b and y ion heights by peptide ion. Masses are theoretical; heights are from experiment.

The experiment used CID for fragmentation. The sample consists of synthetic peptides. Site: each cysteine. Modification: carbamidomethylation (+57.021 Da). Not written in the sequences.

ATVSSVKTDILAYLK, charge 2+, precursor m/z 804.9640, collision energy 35
	260.197; 50 y2
	272.160; 10 b3
	337.198; 4 b7^2+
	359.193; 19 b4
	418.250; 11 y7^2+
	423.260; 213 y3
	445.235; 3 b9^2+
	446.225; 31 b5
	494.297; 196 y4
	532.821; 39 y9^2+
	545.293; 66 b6
	558.319; 78 b11^2+
	582.355; 30 y10^2+
	593.838; 127 b12^2+
	607.381; 148 y5
	625.871; 97 y11^2+
	669.387; 541 y12^2+
	673.388; 90 b7
	675.369; 61 b13^2+
	718.922; 458 y13^2+
	720.465; 336 y6
	731.911; 70 b14^2+
	769.445; 200 y14^2+
	774.436; 260 b8
	835.492; 169 y7
	889.463; 297 b9
	936.540; 820 y8
	1002.547; 131 b10
	1064.635; 999 y9
	1115.631; 135 b11
	1163.703; 312 y10
	1186.668; 403 b12
	1250.735; 222 y11
	1337.767; 192 y12
	1349.731; 296 b13
	1436.836; 44 y13
	1462.815; 153 b14
	1537.884; 2 y14

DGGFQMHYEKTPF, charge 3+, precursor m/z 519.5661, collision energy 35
	166.086; 196 y1
	173.056; 58 b2
	230.077; 79 b3
	246.644; 19 y4^2+
	263.139; 159 y2
	311.166; 10 y5^2+
	364.187; 145 y3
	377.146; 89 b4
	387.155; 25 b7^2+
	392.697; 53 y6^2+
	461.227; 292 y7^2+
	492.282; 194 y4
	505.204; 296 b5
	526.747; 499 y8^2+
	590.776; 999 y9^2+
	597.256; 57 b10^2+
	621.324; 64 y5
	647.780; 94 b11^2+
	664.311; 642 y10^2+
	692.821; 442 y11^2+
	696.306; 246 b12^2+
	721.332; 106 y12^2+
	773.304; 17 b7
	784.388; 59 y6
	921.446; 8 y7
	936.367; 3 b8
	1052.487; 2 y8
	1065.409; 7 b9

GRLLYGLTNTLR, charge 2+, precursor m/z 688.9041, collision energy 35
	214.130; 152 b2
	288.203; 48 y2
	327.214; 14 b3
	359.216; 167 y6^2+
	387.237; 77 b7^2+
	389.251; 80 y3
	440.298; 285 b4
	469.259; 60 y8^2+
	503.294; 153 y4
	545.306; 104 b10^2+
	582.343; 151 y10^2+
	603.361; 270 b5
	604.341; 335 y5
	660.383; 729 b6
	660.393; 729 y11^2+
	717.425; 107 y6
	773.467; 248 b7
	774.447; 972 y7
	874.515; 206 b8
	937.510; 999 y8
	988.557; 138 b9
	1050.594; 511 y9
	1089.605; 279 b10
	1163.678; 679 y10
	1202.689; 551 b11

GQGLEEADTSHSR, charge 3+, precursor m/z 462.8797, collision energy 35
	175.119; 2 y1
	186.087; 87 b2
	200.109; 5 y3^2+
	243.109; 15 b3
	262.151; 6 y2
	294.148; 25 y5^2+
	351.662; 9 y6^2+
	356.193; 22 b4
	387.180; 23 y7^2+
	399.210; 8 y3
	451.702; 999 y8^2+
	485.235; 6 b5
	486.242; 4 y4
	516.223; 204 y9^2+
	563.244; 4 b11^2+
	572.765; 82 y10^2+
	587.290; 4 y5
	601.276; 698 y11^2+
	606.760; 3 b12^2+
	614.278; 6 b6
	665.305; 17 y12^2+
	685.315; 1 b7
	702.317; 2 y6
	773.354; 3 y7
	800.342; 1 b8
	901.390; 1 b9
	902.396; 1 y8
	1031.439; 1 y9

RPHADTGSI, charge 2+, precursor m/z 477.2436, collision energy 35
	219.134; 63 y2
	254.161; 999 b2
	276.155; 15 y3
	289.146; 10 b5^2+
	339.670; 25 b6^2+
	368.180; 110 b7^2+
	377.203; 45 y4
	391.220; 68 b3
	399.193; 14 y8^2+
	411.696; 652 b8^2+
	462.257; 63 b4
	492.230; 23 y5
	563.267; 36 y6
	577.284; 128 b5
	678.332; 69 b6
	700.326; 839 y7
	735.353; 132 b7
	797.379; 4 y8
	822.385; 129 b8

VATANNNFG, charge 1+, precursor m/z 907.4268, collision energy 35
	272.160; 2 b3
	337.151; 18 y3
	343.198; 47 b4
	451.194; 51 y4
	457.241; 86 b5
	565.237; 220 y5
	571.283; 163 b6
	636.274; 193 y6
	685.326; 355 b7
	737.321; 729 y7
	808.358; 29 y8
	832.395; 999 b8

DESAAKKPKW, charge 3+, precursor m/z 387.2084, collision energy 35
	167.100; 1 y2^2+
	205.097; 17 y1
	215.626; 5 y3^2+
	245.077; 99 b2
	279.674; 10 y4^2+
	301.643; 1 b6^2+
	332.109; 7 b3
	333.192; 4 y2
	365.690; 11 b7^2+
	379.240; 17 y6^2+
	403.146; 2 b4
	414.217; 2 b8^2+
	414.758; 49 y7^2+
	430.245; 52 y3
	458.274; 999 y8^2+
	474.183; 4 b5
	478.264; 49 b9^2+
	522.795; 34 y9^2+
	558.340; 10 y4
	602.278; 1 b6
	686.435; 3 y5
	730.373; 2 b7
	757.472; 3 y6
	827.426; 1 b8
	828.509; 1 y7

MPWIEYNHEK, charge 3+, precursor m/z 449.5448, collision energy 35
	147.113; 4 y1
	207.111; 3 y3^2+
	229.101; 12 b2
	264.132; 2 y4^2+
	276.155; 7 y2
	345.664; 31 y5^2+
	410.185; 6 y6^2+
	413.214; 10 y3
	415.180; 7 b3
	466.727; 11 y7^2+
	527.257; 10 y4
	528.264; 12 b4
	536.239; 13 b8^2+
	559.767; 100 y8^2+
	600.761; 30 b9^2+
	608.293; 999 y9^2+
	657.307; 15 b5
	690.321; 17 y5
	819.363; 20 y6
	820.370; 11 b6
	932.447; 19 y7
	934.413; 2 b7
	1071.472; 1 b8
	1118.526; 1 y8

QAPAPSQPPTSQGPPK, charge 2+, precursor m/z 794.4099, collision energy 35
	244.166; 2 y2
	297.156; 6 b3
	341.218; 16 y3
	368.193; 24 b4
	398.240; 23 y4
	406.219; 3 y8^2+
	454.745; 6 y9^2+
	465.246; 3 b5
	526.298; 10 y5
	552.278; 13 b6
	562.291; 1 y11^2+
	610.817; 504 y12^2+
	613.330; 16 y6
	646.336; 19 y13^2+
	680.336; 106 b7
	694.862; 999 y14^2+
	714.378; 4 y7
	730.381; 33 y15^2+
	777.389; 13 b8
	811.431; 26 y8
	874.442; 1 b9
	908.484; 807 y9
	975.489; 3 b10
	1036.542; 39 y10
	1062.521; 4 b11
	1123.574; 14 y11
	1190.580; 7 b12
	1220.627; 184 y12
	1247.601; 7 b13
	1291.664; 8 y13
	1344.654; 1 b14
	1388.717; 32 y14
	1441.707; 1 b15
	1459.754; 1 y15

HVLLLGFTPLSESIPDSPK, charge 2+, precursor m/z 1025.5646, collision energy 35
	331.198; 47 y3
	350.219; 58 b3
	446.225; 8 y4
	463.303; 168 b4
	480.238; 4 y9^2+
	536.780; 2 y10^2+
	543.277; 502 y5
	546.334; 2 b10^2+
	576.387; 360 b5
	585.306; 2 y11^2+
	589.850; 3 b11^2+
	633.408; 160 b6
	635.830; 4 y12^2+
	654.372; 2 b12^2+
	656.361; 26 y6
	709.364; 2 y13^2+
	737.875; 6 y14^2+
	743.393; 77 y7
	780.477; 346 b7
	872.436; 40 y8
	881.524; 547 b8
	903.985; 3 b17^2+
	907.501; 22 y17^2+
	959.468; 64 y9
	978.577; 6 b9
	1072.552; 21 y10
	1091.661; 39 b10
	1169.605; 953 y11
	1178.693; 21 b11
	1270.652; 568 y12
	1307.736; 58 b12
	1394.768; 31 b13
	1417.721; 290 y13
	1474.742; 999 y14
	1507.852; 407 b14
	1587.826; 312 y15
	1604.905; 6 b15
	1700.911; 125 y16
	1719.932; 64 b16
	1806.964; 38 b17
	1813.995; 215 y17
	1904.016; 1 b18
	1913.063; 6 y18

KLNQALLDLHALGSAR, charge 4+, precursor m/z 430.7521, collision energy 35
	167.098; 1 y3^2+
	175.119; 8 y1
	195.608; 3 y4^2+
	242.186; 161 b2
	242.648; 161 b4^2+
	246.156; 2 y2
	252.150; 1 y5^2+
	275.496; 12 y8^3+
	278.166; 244 b5^2+
	287.669; 4 y6^2+
	313.838; 12 y9^3+
	333.188; 7 y3
	334.708; 299 b6^2+
	351.533; 164 y10^3+
	356.198; 26 y7^2+
	356.229; 26 b3
	382.893; 27 b10^3+
	389.228; 121 y11^3+
	390.210; 51 y4
	391.250; 126 b7^2+
	406.572; 4 b11^3+
	412.907; 230 y12^3+
	448.764; 24 b8^2+
	455.593; 7 y13^3+
	463.273; 4 b13^3+
	470.254; 473 y9^2+
	484.288; 162 b4
	492.284; 1 b14^3+
	493.607; 7 y14^3+
	503.294; 4 y5
	505.306; 7 b9^2+
	515.963; 10 b15^3+
	526.796; 999 y10^2+
	531.302; 11 y15^3+
	555.325; 399 b5
	574.331; 27 y6
	583.338; 676 y11^2+
	609.354; 18 b11^2+
	618.857; 46 y12^2+
	665.896; 3 b12^2+
	668.409; 123 b6
	682.886; 1 y13^2+
	694.406; 1 b13^2+
	711.390; 1 y7
	737.922; 1 b14^2+
	773.441; 1 b15^2+
	781.493; 2 b7
	824.474; 1 y8
	896.520; 1 b8
	939.501; 1 y9

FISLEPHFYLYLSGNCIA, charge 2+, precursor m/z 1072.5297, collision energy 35
	348.192; 13 b3
	363.170; 37 y3
	461.276; 28 b4
	477.213; 52 y4
	534.234; 71 y5
	567.785; 15 b9^2+
	590.318; 87 b5
	621.266; 210 y6
	624.327; 4 b10^2+
	687.371; 14 b6
	705.858; 4 b11^2+
	729.348; 25 y12^2+
	734.350; 250 y7
	762.400; 20 b12^2+
	777.874; 49 y13^2+
	824.430; 30 b7
	834.427; 43 b14^2+
	842.395; 84 y14^2+
	891.448; 158 b15^2+
	897.413; 352 y8
	898.937; 315 y15^2+
	942.453; 475 y16^2+
	971.464; 999 b16^2+
	971.499; 999 b8
	998.995; 70 y17^2+
	1010.498; 264 y9
	1028.006; 538 b17^2+
	1134.562; 178 b9
	1173.561; 97 y10
	1247.646; 315 b10
	1320.629; 40 y11
	1410.709; 496 b11
	1457.688; 9 y12
	1523.793; 641 b12
	1554.741; 393 y13
	1610.825; 248 b13
	1667.847; 87 b14
	1683.784; 105 y14
	1781.890; 75 b15
	1796.868; 25 y15
	1883.900; 24 y16
	1941.920; 6 b16